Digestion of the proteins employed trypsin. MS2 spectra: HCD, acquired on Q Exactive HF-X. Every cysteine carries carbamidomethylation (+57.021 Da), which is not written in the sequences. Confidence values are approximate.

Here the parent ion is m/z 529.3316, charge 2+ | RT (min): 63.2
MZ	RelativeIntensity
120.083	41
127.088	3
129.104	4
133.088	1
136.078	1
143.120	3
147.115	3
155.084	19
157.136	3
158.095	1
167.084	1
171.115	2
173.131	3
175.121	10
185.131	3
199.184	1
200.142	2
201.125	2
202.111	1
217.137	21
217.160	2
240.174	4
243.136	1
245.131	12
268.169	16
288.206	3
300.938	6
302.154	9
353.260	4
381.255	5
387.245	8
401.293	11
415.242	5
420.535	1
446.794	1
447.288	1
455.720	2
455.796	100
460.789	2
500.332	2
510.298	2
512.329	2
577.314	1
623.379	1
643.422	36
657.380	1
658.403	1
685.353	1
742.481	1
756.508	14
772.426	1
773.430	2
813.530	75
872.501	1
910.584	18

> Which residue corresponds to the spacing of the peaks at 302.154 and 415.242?
Difference 113.088, in line with leucine or isoleucine (L/I) (residue mass 113.084).

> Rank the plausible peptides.
FPGLLELIR
Match confidence: secure
Could also be: none

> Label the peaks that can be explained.
y8^2 (455.796), y7 (813.530), F immonium (120.083), y5 (643.422), a2 (217.137), internal-PG (155.084), y8 (910.584), internal-PGL (268.169), y6 (756.508), b2 (245.131), y3 (401.293), y1 (175.121), b3 (302.154), a4 (387.245), b4 (415.242), internal-PGLL (381.255), y2 (288.206), internal-PG-CO (127.088), internal-GL-CO (143.120), internal-PGLLE (510.298), y4-H2O (512.329), internal-GL (171.115), y8-H2O^2 (446.794), internal-LE (243.136), y1-NH3 (158.095)